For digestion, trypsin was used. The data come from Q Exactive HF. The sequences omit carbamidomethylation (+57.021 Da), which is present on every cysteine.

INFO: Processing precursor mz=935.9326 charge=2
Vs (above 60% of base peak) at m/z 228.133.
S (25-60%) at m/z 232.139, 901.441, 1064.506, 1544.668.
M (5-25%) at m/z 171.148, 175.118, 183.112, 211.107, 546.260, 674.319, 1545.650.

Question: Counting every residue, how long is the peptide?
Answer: The peptide is 16 residues long.

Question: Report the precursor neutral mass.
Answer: 1869.851 Da, found by subtracting 1.00728 from the m/z and multiplying the difference by 2.

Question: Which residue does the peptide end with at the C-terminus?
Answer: Arginine, symbol R.

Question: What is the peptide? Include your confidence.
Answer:
* LNVSDDYYNLQQADGR (0.99)

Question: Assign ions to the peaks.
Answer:
* 175.118 = y1
* 211.107 = b2-NH3
* 228.133 = b2
* 232.139 = y2
* 546.260 = y5
* 674.319 = y6
* 901.441 = y8
* 1064.506 = y9

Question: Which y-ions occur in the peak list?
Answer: y1, y2, y5, y6, y8 and y9.

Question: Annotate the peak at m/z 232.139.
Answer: m/z 232.139 is labelled y2, which refers to the last 2 residues (GR), charge 1+.